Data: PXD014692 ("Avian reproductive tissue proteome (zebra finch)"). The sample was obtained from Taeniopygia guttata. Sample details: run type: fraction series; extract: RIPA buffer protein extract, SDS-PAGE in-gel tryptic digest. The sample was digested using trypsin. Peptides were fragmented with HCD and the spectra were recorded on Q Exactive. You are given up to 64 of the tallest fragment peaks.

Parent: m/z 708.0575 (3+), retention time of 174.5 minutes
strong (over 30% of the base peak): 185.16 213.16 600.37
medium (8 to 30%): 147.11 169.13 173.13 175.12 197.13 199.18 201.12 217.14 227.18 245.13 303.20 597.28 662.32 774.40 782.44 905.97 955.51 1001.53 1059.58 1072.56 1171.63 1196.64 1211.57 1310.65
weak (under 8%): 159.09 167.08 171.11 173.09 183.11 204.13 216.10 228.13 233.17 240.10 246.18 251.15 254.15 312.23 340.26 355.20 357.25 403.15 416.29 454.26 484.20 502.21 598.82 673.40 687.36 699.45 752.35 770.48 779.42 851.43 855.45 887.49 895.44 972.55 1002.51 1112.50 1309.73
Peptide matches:
1. VIVTADDVLHSW(ox)AVPSLGVK - 0.90
Chemical formula: C97H156N24O29; Calculated mass: 2121.1470 Da; Mass error: +1.7 ppm; Cleavages seen: 14 of 19; Protein's organism: Taeniopygia guttata; Order not fixed by the main ion series: V1-I2, A5-V8, P15-S16
Marked peaks: 185.16 = a2+; 213.16 = b2+; 600.37 = y6+; 1059.58 = y10+; 147.11 = y1+; 1196.64 = y11+; 955.51 = y18++; 169.13 = internal VP-CO; 201.12 = internal VT; 905.97 = y17++; 303.20 = y3+; 173.13 = internal VT-CO; 197.13 = internal VP; 972.55 = y9+; 355.20 = internal AVPS; 598.82 = y11++; 1309.73 = y12+; 770.48 = y8+; 855.45 = y16++; 454.26 = internal PSLGV; 183.11 = internal VT-H2O; 699.45 = y7+; 246.18 = y2+; 416.29 = y4+; 312.23 = b3+; 159.09 = imm(W); 403.15 = internal TADD; 171.11 = internal AV; 173.09 = internal TA; 251.15 = internal LH